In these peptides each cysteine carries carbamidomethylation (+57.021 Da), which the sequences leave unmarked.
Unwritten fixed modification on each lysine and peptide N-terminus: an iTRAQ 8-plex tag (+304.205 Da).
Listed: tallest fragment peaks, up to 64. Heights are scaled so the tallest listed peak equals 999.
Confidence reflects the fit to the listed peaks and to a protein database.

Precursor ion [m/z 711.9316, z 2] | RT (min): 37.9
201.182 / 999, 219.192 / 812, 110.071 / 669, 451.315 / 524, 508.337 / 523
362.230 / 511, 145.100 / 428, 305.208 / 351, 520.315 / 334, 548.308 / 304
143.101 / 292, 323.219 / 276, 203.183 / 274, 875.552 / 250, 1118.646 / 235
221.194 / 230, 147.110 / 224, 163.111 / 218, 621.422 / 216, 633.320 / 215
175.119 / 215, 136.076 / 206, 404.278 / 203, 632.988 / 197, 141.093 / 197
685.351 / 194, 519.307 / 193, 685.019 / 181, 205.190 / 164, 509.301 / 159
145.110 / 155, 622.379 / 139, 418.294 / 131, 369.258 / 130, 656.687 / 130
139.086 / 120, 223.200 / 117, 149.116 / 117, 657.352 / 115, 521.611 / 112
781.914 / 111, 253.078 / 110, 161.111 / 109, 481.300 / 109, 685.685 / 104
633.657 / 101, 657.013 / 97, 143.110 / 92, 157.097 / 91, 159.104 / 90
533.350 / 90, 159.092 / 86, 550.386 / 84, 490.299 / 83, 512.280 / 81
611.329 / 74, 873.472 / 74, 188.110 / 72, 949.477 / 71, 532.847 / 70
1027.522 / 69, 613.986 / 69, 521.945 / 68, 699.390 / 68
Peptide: GWPVEVK
P(correct): 0.80
Alternative assignments: none in contention
Labelled peaks:
451.315  y1
550.386  y2
875.552  y5
362.230  b1
548.308  b2
873.472  b5
533.350  y2-NH3
520.315  a2
159.092  Imm-W
305.208  tag ion

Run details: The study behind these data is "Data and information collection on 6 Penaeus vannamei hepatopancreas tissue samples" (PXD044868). The specimen is from Penaeus vannamei. Conditions of this sample: material: hepatopancreas; treatment: white spot syndrome virus infection; time: 12 h post infection. The protein sample was treated with trypsin for digestion. Spectra were acquired on Q Exactive HF.